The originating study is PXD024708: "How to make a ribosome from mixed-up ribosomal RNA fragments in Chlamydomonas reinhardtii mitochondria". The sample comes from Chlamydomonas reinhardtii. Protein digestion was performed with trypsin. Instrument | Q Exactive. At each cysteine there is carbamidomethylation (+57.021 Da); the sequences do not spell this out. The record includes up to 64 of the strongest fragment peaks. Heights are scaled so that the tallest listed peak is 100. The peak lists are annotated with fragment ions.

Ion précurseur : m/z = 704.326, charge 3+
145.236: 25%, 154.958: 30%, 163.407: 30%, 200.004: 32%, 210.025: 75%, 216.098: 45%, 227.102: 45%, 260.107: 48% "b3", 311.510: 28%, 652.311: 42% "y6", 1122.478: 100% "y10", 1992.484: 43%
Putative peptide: GMALGMVSQLPEEDATSMSR picked at isotope +1 [0.60]
Observed mass: 2109.956 Da (M+1 peak)